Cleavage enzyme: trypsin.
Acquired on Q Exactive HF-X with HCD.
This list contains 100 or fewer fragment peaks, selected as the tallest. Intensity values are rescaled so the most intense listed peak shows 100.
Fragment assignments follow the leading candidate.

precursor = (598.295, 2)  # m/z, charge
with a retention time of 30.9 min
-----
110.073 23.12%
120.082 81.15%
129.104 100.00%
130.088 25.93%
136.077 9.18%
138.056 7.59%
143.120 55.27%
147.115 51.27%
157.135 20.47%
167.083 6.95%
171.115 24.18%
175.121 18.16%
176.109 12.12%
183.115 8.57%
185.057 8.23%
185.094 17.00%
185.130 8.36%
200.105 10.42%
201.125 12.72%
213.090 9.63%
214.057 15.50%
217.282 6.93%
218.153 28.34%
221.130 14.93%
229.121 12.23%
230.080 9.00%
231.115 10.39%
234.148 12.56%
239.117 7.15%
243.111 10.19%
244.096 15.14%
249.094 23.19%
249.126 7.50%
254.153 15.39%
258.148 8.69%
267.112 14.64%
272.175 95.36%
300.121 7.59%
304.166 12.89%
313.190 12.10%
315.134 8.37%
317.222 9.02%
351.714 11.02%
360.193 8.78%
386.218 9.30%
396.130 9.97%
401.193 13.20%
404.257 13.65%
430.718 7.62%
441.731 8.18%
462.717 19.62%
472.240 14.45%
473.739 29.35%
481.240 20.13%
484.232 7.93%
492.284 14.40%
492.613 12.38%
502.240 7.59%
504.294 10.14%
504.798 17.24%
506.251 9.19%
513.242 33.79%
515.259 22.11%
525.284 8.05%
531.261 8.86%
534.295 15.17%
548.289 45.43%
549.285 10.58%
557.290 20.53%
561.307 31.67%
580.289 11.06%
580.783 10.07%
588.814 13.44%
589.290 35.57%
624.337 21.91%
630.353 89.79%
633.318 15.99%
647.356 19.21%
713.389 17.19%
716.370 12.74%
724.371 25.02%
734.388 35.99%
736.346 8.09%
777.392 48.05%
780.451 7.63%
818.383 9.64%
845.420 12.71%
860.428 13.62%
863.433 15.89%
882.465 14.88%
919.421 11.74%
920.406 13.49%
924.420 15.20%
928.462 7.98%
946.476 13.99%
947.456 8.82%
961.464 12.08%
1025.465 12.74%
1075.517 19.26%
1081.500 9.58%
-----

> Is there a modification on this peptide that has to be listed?
Yes, it carries oxidation on M4 and oxidation on M5.

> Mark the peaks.
147.115: y1 +K
218.153: y2 +A
317.222: y3 +V
404.257: y4 +S
630.353: y6 +PE
777.392: y7 +M(ox)
924.420: y8 +M(ox)
462.717: y8++
513.242: y9++ +T
171.115: b2 +GL
129.104: y1-H2O
130.088: y1-NH3
201.125: y2-NH3
258.148: y5-H2O++
713.389: y7-CH4SO
860.428: y8-CH4SO
430.718: y8-CH4SO++
481.240: y9-CH4SO++
254.153: b3-H2O
401.193: b4-H2O
502.240: b5-CH4SO
143.120: a2
589.290: precursor-H2O++
396.130: internal TM(ox)M(ox)

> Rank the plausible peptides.
GLTM(ox)M(ox)PESVAK
Match confidence: 99%